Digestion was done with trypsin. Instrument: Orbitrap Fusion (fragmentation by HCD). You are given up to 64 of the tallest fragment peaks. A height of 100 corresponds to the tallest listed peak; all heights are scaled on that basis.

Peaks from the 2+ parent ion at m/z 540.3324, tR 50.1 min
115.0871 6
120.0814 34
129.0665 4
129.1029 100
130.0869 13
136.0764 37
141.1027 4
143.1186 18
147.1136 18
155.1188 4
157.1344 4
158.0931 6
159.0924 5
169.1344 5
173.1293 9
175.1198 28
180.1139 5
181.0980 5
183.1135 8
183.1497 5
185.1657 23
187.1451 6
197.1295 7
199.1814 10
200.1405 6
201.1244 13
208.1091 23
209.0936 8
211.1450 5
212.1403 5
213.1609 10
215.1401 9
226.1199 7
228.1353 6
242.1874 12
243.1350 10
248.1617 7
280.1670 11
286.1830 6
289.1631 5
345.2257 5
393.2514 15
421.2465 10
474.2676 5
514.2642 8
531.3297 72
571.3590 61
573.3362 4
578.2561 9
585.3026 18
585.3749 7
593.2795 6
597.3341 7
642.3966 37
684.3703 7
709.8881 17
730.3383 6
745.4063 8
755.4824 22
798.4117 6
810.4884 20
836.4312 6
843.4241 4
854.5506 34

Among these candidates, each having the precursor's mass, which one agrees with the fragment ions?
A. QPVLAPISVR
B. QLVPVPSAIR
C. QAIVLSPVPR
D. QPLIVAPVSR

Which one? A, QPVLAPISVR. How many b and y ions match? 7 for A, 2 for B, 1 for C and 3 for D.

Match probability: 99%
Identified fragments: y1-NH3 at 158.0931; y1 at 175.1198; b2-H2O at 208.1091; b2-NH3 at 209.0936; b2 at 226.1199; y5^2 at 286.1830; b4-NH3 at 421.2465; parent-H2O^2 at 531.3297; y5 at 571.3590; y6 at 642.3966; y7 at 755.4824; y8 at 854.5506